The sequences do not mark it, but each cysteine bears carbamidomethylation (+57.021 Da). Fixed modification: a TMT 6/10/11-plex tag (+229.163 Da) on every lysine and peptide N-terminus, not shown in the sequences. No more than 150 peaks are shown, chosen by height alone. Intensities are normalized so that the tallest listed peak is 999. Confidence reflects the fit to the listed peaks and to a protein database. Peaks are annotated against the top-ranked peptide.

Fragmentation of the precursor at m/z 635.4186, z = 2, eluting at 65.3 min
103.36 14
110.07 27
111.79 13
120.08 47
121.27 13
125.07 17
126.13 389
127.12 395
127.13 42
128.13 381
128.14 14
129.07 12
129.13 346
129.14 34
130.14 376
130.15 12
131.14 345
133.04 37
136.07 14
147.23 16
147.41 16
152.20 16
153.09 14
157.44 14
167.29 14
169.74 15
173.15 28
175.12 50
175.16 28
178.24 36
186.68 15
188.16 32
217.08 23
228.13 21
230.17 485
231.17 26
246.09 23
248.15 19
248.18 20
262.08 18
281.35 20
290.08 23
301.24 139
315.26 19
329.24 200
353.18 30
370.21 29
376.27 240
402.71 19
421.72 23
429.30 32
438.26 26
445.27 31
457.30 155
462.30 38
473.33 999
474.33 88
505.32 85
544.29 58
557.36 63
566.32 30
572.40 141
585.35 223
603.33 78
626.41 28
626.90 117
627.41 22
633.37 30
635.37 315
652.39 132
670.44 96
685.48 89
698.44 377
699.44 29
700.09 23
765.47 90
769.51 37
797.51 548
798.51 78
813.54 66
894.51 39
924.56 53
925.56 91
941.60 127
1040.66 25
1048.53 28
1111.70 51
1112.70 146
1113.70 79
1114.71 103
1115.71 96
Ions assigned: 126.13 tag reporter; 127.12 tag reporter; 127.13 tag reporter; 128.13 tag reporter; 128.14 tag reporter; 129.13 tag reporter; 129.14 tag reporter; 130.14 tag reporter; 130.15 tag reporter; 131.14 tag reporter; 230.17 intact tag; 231.17 intact tag 13C; 301.24 a1; 329.24 b1; 370.21 internal QQL; 376.27 y1; 429.30 a2; 457.30 b2; 473.33 y2; 474.33 y2 13C; 557.36 a3; 572.40 y3; 585.35 b3; 626.41 p-H2O(2+); 626.90 p-NH3(2+); 627.41 p-NH3(2+) 13C; 670.44 a4; 685.48 y4; 698.44 b4; 699.44 b4 13C; 769.51 a5; 797.51 b5; 798.51 b5 13C; 813.54 y5; 924.56 y6-NH3; 941.60 y6
Peptide call: VQQLVPK, probability 99%
Modifications: only the fixed ones; Calculated mass: 1268.8222 Da; Error: +0.3 ppm; Intensity explained: 74%; Bond coverage: 6 of 6; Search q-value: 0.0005; Residues the ladder does not order: none

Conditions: The sample originates from Felis catus. The sample: material: kidney cortex. Proteolytic enzyme: trypsin. Acquired on Orbitrap Fusion Lumos.